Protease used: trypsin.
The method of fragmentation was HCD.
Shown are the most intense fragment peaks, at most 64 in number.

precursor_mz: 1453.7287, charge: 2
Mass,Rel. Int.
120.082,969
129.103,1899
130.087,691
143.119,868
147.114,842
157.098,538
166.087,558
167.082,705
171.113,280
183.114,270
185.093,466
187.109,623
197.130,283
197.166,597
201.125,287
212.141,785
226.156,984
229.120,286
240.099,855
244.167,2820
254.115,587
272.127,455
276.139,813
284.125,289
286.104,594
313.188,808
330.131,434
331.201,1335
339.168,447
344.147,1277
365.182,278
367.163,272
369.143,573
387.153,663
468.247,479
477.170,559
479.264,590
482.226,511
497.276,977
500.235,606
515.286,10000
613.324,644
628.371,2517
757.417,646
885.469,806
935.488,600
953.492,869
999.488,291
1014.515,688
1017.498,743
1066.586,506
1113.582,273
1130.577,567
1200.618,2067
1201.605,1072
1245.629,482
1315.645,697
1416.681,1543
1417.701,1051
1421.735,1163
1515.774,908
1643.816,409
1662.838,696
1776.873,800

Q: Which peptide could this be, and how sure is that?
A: GIIDDVM[Oxidation]KELNFVTDSVEQELPSSPK
P(correct): 0.99

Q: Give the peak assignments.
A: 120.082 is imm F; 129.103 is y1-H2O; 130.087 is y1-NH3; 143.119 is a2; 147.114 is y1; 157.098 is internal PS-CO; 167.082 is internal PS-H2O; 171.113 is b2; 183.114 is internal VT-H2O; 185.093 is internal PS; 187.109 is internal SV; 201.125 is internal VT; 226.156 is y2-H2O; 229.120 is internal ID; 244.167 is y2; 254.115 is internal PSS-H2O; 272.127 is internal PSS; 276.139 is internal M[Oxidation]K; 313.188 is y3-H2O; 330.131 is internal DDV; 331.201 is y3; 344.147 is internal IDD; 369.143 is internal EQE-H2O; 387.153 is internal EQE; 468.247 is internal QELP; 477.170 is internal DDVM[Oxidation]; 497.276 is y5-H2O; 500.235 is internal EQEL; 515.286 is y5; 613.324 is b6; 628.371 is y6; 757.417 is y7; 885.469 is y8; 999.488 is b9-H2O; 1014.515 is y9; 1017.498 is b9; 1066.586 is b10-CH4SO; 1113.582 is y10; 1130.577 is b10; 1200.618 is y11; 1245.629 is y22-H2O^2; 1315.645 is y12; 1416.681 is y13; 1421.735 is p-CH4SO^2; 1515.774 is y14; 1662.838 is y15; 1776.873 is y16

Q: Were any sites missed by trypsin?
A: 1, located after K8.